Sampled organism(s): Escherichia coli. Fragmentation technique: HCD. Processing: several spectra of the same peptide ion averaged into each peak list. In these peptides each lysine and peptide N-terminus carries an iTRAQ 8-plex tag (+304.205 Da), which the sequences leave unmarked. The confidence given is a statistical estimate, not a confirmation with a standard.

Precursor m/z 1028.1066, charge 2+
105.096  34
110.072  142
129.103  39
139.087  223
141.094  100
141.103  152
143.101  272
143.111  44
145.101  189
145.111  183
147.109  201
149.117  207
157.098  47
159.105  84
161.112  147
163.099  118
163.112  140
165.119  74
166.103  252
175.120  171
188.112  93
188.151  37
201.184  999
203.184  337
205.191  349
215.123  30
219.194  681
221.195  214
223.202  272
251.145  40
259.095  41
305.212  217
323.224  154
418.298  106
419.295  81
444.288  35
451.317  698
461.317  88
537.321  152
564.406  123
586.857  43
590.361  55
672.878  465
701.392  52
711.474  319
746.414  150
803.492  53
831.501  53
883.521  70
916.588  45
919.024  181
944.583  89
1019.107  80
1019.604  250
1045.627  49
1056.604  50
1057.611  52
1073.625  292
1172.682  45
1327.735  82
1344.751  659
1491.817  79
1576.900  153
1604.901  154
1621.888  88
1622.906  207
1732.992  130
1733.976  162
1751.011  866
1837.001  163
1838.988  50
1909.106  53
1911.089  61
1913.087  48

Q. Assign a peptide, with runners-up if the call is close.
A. REQLLEVGDFLK
Probability: 0.99

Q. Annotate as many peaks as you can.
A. 305.212 intact tag, 451.317 y1, 461.317 b1, 537.321 b6++, 564.406 y2, 586.857 b7++, 590.361 b2, 672.878 b9++, 701.392 b3-NH3, 711.474 y3, 746.414 b10++, 831.501 b4, 883.521 y5, 916.588 a5, 944.583 b5, 1019.107 prec-H2O++, 1019.604 prec-NH3++, 1045.627 a6, 1056.604 b6-NH3, 1057.611 b6-NH3 isotope, 1073.625 b6, 1172.682 b7, 1327.735 b9-NH3, 1344.751 b9, 1491.817 b10, 1576.900 y11-H2O, 1604.901 b11

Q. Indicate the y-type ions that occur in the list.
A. y1, y2, y3 and y5.